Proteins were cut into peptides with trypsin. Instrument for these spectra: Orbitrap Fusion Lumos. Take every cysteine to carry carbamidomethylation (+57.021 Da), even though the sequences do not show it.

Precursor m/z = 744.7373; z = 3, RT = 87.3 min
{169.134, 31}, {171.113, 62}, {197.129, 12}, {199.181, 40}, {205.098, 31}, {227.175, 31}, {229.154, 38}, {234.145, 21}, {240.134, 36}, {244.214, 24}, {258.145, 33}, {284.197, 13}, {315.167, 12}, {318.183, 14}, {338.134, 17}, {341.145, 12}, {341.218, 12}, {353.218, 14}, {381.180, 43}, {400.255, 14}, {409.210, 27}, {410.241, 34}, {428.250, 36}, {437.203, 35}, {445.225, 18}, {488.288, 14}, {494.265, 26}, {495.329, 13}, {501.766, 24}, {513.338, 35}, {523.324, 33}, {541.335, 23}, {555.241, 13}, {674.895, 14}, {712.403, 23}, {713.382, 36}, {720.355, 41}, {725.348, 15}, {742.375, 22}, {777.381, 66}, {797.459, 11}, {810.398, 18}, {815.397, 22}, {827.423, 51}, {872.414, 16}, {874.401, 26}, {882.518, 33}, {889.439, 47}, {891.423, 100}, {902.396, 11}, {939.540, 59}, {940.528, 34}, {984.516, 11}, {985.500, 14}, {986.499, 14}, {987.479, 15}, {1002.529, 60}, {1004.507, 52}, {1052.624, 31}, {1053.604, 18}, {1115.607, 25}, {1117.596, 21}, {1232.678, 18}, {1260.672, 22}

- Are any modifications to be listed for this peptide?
  Yes, specifically oxidation on M19.

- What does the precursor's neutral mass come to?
  2231.190 Da = 3 × (m/z − 1.00728).

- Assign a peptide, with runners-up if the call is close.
  * AVANETGVFLILINGPEIM(+15.99)SK, 99%

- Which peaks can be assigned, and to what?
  [(171.113, "b_2"), (199.181, "internal-LI-28"), (227.175, "internal-LI"), (234.145, "y_2"), (240.134, "internal-TGV-18"), (258.145, "internal-TGV"), (341.218, "internal-LIN"), (381.180, "y_3"), (494.265, "y_4"), (713.382, "y_7-64"), (720.355, "y_6"), (725.348, "b_8-17"), (742.375, "b_8"), (777.381, "y_7"), (827.423, "y_8-64"), (872.414, "b_9-17"), (874.401, "y_8-17"), (889.439, "b_9"), (891.423, "y_8"), (984.516, "b_10-18"), (985.500, "b_10-17"), (986.499, "y_9-18"), (987.479, "y_9-17"), (1002.529, "b_10"), (1004.507, "y_9"), (1115.607, "b_11"), (1117.596, "y_10")]

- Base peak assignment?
  It is y_8 at m/z 891.423: the last 8 residues (NGPEIMSK), charge 1+.

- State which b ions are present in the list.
  b2, b8, b9, b10 and b11.

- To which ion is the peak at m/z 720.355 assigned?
  The identity of the m/z 720.355 peak is y_6: the last 6 residues (PEIMSK), charge 1+.

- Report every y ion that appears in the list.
  y2, y3, y4, y6, y7, y8, y9 and y10.